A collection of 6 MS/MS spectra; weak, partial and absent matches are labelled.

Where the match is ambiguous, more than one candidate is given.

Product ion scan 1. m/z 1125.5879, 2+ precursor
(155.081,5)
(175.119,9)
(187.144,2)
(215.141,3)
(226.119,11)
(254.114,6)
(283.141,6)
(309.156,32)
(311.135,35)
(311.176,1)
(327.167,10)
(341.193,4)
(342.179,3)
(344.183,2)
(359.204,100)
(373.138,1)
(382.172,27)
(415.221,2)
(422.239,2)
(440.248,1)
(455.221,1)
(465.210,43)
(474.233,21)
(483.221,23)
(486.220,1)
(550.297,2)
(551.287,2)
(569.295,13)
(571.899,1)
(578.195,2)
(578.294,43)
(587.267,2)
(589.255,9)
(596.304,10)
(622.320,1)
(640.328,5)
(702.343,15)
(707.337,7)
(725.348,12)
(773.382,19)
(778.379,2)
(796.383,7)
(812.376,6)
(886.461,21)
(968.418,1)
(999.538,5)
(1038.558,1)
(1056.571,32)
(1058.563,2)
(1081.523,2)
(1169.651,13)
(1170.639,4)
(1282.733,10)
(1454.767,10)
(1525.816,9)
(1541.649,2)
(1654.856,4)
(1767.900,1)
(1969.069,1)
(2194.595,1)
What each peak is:
y1 175.119
y3 359.204
y4 474.233
y5 589.255
y6 702.343
y7 773.382
y8 886.461
y9 999.538
y10 1056.571
y11 1169.651
y12 1282.733
y15 1525.816
y16 1654.856
b2 254.114
b3 311.135
b4 382.172
b5 483.221
b6 596.304
b7 725.348
b8 796.383
b11 1081.523
y3-H2O 341.193
y3-NH3 342.179
y10-H2O 1038.558
b5-H2O 465.210
b6-H2O 578.294
b7-H2O 707.337
b8-H2O 778.379
a2 226.119
a3 283.141
int(PG) 155.081
int(TL-CO) 187.144
int(TL) 215.141
int(PGAT) 327.167
int(TLE) 344.183
int(EAGD) 373.138
int(ATLE) 415.221
int(PGATL) 440.248
int(PGATLE) 569.295
Candidate peptides:
- (fo)-QPGATLEAGDILGILALDDPSR (confidence 0.90)
Modified residues: formylation on the N-terminus; Elemental formula: C97H160N26O35; Backbone bonds with an ion: 18 of 21; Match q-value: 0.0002; Observed mass: 2249.161 Da

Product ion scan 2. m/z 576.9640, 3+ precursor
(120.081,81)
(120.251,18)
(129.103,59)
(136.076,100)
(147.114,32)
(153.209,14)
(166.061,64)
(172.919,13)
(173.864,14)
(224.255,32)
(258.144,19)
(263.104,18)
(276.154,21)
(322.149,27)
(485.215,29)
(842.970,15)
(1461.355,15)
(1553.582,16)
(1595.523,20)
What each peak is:
y1 147.114
y2 276.154
b1 166.061
b3 322.149
b4 485.215
y1-H2O 129.103
y2-H2O 258.144
immonium Y 136.076
Candidate peptides:
- (fo)-HVGYPVVTVTEKDEK (confidence 0.40)
Observed mass: 1727.870 Da

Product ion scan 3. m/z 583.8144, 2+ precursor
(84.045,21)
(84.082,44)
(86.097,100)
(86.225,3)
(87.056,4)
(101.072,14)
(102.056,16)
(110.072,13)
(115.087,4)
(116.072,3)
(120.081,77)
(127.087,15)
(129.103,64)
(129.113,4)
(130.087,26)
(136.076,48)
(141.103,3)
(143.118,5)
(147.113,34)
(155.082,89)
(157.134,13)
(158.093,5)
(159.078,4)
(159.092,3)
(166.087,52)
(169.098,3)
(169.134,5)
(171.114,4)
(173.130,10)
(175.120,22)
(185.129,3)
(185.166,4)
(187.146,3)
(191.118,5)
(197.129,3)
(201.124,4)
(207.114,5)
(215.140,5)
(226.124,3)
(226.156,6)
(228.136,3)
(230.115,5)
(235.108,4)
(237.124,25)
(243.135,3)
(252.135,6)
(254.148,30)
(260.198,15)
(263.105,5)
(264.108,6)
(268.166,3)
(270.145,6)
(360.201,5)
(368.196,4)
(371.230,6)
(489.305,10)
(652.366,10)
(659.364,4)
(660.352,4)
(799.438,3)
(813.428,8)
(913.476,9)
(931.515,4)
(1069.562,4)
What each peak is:
y1 147.113
y2 260.198
y4 489.305
y5 652.366
y6 799.438
y7 913.476
y9 1069.562
b2 155.082
b3 254.148
b4 368.196
y1-H2O 129.103
y1-NH3 130.087
y3-NH3 371.230
a2 127.087
a3 226.156
int(TQ) 230.115
immonium Q-NH3 84.045
immonium K-NH3 84.082
immonium L/I 86.097
immonium N 87.056
immonium Q 101.072
immonium F 120.081
immonium Y 136.076
Candidate peptides:
- PGVNFYTQLK (confidence 0.99)
Modified residues: none; Elemental formula: C55H83N13O15; Backbone bonds with an ion: 8 of 9; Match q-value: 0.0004; Observed mass: 1165.614 Da

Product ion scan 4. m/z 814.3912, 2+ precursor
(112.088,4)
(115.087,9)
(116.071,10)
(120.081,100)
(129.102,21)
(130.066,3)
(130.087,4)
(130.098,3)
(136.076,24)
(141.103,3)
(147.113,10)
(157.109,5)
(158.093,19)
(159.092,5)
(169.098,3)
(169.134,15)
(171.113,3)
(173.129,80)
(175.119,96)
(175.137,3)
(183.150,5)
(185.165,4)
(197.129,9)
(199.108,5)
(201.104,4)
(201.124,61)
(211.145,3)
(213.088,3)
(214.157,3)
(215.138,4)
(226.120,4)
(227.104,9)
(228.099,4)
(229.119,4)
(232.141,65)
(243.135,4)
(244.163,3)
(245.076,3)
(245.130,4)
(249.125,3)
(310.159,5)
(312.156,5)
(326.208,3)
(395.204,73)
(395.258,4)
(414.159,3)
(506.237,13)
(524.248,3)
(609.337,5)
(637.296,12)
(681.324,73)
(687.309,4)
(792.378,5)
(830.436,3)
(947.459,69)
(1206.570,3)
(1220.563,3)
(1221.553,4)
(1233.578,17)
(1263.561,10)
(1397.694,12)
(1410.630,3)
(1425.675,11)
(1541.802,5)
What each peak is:
y1 175.119
y3 395.204
y4 524.248
y5 687.309
y7 947.459
b2 201.124
b6 681.324
b10 1233.578
y1-H2O 157.109
y1-NH3 158.093
y4-H2O 506.237
y10-NH3 1263.561
y11-NH3 1410.630
a2 173.129
int(PV-CO) 169.134
int(PV) 197.129
int(FP) 245.130
immonium R-NH3 112.088
immonium F 120.081
immonium Y 136.076
Candidate peptides:
- TVFPVDFIYEGYR and a sodium ion in place of a proton (+21.982 Da), position not fixed by the fragments (confidence 0.90)
Observed mass: 1626.768 Da

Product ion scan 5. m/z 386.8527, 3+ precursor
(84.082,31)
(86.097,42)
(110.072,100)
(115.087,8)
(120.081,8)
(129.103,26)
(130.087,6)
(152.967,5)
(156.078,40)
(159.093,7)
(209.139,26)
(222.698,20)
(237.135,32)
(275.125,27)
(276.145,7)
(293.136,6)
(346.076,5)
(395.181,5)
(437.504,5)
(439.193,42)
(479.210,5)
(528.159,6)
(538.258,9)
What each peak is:
y1 156.078
y2 293.136
y3 479.210
b2 237.135
b4 439.193
b5 538.258
y2-H2O 275.125
a2 209.139
int(AWH) 395.181
immonium H 110.072
immonium W 159.093
Candidate peptides:
- HVSDVAAWHH (confidence 0.99)
Modified residues: none; Elemental formula: C52H71N17O14; Backbone bonds with an ion: 6 of 9; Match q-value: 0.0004; Observed mass: 1157.536 Da

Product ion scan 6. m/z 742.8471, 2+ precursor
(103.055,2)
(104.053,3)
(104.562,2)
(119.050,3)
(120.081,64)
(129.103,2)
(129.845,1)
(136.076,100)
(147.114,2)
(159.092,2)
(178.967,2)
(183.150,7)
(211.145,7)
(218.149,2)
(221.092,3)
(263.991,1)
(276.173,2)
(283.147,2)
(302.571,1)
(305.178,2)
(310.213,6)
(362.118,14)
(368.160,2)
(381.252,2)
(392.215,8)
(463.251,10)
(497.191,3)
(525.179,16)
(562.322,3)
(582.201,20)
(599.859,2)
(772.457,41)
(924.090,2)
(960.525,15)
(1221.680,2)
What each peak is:
y1 147.114
y2 218.149
y3 305.178
y4 392.215
y5 463.251
y6 562.322
y8 772.457
y10 960.525
b3 362.118
b4 525.179
b5 582.201
y1-H2O 129.103
int(PL-CO) 183.150
int(PL) 211.145
int(YG) 221.092
int(PLV) 310.213
int(FYG) 368.160
int(PLVA) 381.252
immonium M 104.053
immonium F 120.081
immonium Y 136.076
Candidate peptides:
- C(pyrocam)AFYGMPLVASSAK (confidence 0.70)
Observed mass: 1483.680 Da

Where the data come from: The sample analysed here came from Sordaria macrospora. Proteins were digested with trypsin. The experiment used Q Exactive HF as its mass spectrometer. Fragment m/z values are singly charged equivalents where a charge could be assigned, and as recorded otherwise.